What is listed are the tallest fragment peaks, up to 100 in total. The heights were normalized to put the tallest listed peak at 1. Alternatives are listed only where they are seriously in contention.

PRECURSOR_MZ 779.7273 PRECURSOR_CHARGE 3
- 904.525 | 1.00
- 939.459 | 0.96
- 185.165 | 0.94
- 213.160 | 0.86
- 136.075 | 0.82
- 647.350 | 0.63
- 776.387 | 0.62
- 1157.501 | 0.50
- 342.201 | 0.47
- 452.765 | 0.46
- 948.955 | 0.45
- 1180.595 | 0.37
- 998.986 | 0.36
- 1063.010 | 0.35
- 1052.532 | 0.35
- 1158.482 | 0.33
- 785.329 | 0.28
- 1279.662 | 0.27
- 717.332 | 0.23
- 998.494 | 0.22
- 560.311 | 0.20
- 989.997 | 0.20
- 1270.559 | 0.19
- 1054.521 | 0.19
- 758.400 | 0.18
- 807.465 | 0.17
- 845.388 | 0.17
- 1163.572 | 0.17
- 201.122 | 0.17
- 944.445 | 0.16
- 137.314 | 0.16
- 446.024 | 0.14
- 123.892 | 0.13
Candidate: VLEVN[Deamidated]GDKAMVQLYESSQGLR
Est. probability: 0.90
Molecular formula: C100H165N27O35S
Theoretical neutral mass: 2336.1682 Da
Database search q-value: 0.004
Measured neutral mass: 2336.160 Da
Fragment annotation: 136.075: Y immonium | 185.165: a2+ | 213.160: b2+ | 342.201: b3+ | 560.311: y5+ | 647.350: y6+ | 776.387: y7+ | 939.459: y8+ | 948.955: y17++ | 998.494: y18++ | 1052.532: y9+ | 1063.010: y19++ | 1163.572: y10-NH3+ | 1180.595: y10+ | 1279.662: y11+

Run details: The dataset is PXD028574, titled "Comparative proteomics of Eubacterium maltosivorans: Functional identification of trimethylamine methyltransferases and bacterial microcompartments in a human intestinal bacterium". The analysed material came from Eubacterium maltosivorans. Conditions of this sample: material: cells; medium: basal medium with 2.5 g/L peptone and 2.5 g/L yeast extract; treatment: betaine; dose: 20 mM; time: late exponential phase. Proteins were cut into peptides with trypsin. Setup: Orbitrap Exploris 480, HCD.